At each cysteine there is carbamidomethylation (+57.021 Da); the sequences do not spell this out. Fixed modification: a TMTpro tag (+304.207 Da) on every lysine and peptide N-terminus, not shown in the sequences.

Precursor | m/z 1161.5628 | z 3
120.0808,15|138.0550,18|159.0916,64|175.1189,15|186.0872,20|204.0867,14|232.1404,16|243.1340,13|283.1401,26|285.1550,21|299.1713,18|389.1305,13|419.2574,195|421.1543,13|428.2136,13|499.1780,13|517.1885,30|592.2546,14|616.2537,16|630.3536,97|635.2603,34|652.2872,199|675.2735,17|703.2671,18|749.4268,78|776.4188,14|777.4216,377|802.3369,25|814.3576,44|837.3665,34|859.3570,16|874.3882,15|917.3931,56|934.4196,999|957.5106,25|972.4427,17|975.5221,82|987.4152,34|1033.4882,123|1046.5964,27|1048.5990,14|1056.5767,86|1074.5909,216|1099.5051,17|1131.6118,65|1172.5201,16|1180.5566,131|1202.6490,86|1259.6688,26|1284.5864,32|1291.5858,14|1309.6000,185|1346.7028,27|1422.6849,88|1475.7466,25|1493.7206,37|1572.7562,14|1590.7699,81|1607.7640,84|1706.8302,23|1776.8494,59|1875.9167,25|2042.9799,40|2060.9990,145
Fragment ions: 934.42 is y8, 777.42 is b4, 1074.59 is b7, 652.29 is y5, 419.26 is b1, 1309.60 is y11, 2061.00 is b17, 1180.56 is y10, 1033.49 is y9, 630.35 is b3, 1422.68 is y12, 1202.65 is b9, 1056.58 is b7-H2O, 1607.76 is y14, 975.52 is b6, 1590.77 is b13, 749.43 is a4, 1131.61 is b8, 159.09 is Imm-W, 1776.85 is b14, 917.39 is y8-NH3, 2042.98 is b17-H2O, 1493.72 is y13, 837.37 is y7, 635.26 is y5-NH3, 1346.70 is b11, 1046.60 is a7, 283.14 is PGQ internal, 1259.67 is b10, 1875.92 is b15, 957.51 is b6-H2O, 1475.75 is b12, 1706.83 is y15, 285.16 is VNA internal, 186.09 is NA internal, 299.17 is NAI internal, 232.14 is y2, 120.08 is Imm-F, 175.12 is y1, 1572.76 is b13-H2O, 1291.59 is y11-H2O, 428.21 is NAIE internal, 389.13 is GSED internal, 243.13 is IE internal, 421.15 is PYC internal
Call: NPNFPTVGAGSEDWVNAIEFVPGQPYCGR
Est. probability: 99%
Precursor error: -0.6 ppm
Bonds covered: 23 of 28
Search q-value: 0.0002
Source protein: RING-type E3 ubiquitin transferase (Mkrn1, A0A0G2QC40)
Position in protein: 153-181
Taxon: Rattus norvegicus
Measured neutral mass: 3481.667 Da

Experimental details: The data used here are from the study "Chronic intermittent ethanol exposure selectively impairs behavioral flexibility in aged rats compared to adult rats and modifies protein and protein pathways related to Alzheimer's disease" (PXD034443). The analysed material came from Rattus norvegicus. Recorded for this sample: material: hippocampus; time: aged (70 weeks old at start); tmt mix: ethanol gavage and water gavage rats; fraction: 1. The digestion used trypsin. MS instrument: Q Exactive HF.